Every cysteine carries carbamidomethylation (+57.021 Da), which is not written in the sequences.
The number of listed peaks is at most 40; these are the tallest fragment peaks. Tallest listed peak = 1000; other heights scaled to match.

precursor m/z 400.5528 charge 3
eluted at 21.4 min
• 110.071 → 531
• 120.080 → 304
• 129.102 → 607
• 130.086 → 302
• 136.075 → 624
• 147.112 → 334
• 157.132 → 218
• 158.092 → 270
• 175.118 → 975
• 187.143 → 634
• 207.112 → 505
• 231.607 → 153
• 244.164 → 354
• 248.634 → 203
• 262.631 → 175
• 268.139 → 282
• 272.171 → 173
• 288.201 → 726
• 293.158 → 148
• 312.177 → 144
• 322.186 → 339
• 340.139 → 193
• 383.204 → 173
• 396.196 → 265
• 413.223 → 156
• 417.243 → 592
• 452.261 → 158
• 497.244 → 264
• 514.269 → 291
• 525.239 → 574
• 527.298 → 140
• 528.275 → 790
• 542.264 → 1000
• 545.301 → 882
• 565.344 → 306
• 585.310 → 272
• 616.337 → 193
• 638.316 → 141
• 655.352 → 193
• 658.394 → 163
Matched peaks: 175.118: y1, 288.201: y2, 417.243: y3, 545.301: y4, 413.223: b3, 542.264: b4, 655.352: b5, 158.092: y1-17, 528.275: y4-17, 268.139: b2-17, 396.196: b3-17, 525.239: b4-17, 262.631: b4-18^2, 638.316: b5-17, 383.204: b6-18^2, 514.269: a4
ID: QRQELQELR
Confidence: confident, 99%
Modified residues: none
Calculated monoisotopic mass: 1198.6418 Da
Error: -4.4 ppm
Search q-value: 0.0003
Protein: TNF receptor-associated factor 4 (TRAF4, Q9BUZ4)
Neutral mass: 1198.637 Da
Order taken from the database: Q1-Q3

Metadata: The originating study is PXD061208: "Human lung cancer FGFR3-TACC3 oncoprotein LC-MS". The sample analysed here came from Homo sapiens. RIPA lysis, anti-FLAG M2 bead immunoprecipitation, FASP trypsin digestion; nanoLC (C18, 60 min gradient) on Orbitrap Exploris 480 with FAIMS (-40/-60 V), DDA HCD, label-free. Protease: trypsin. Spectra were acquired by HCD fragmentation; the instrument was Orbitrap Exploris 480.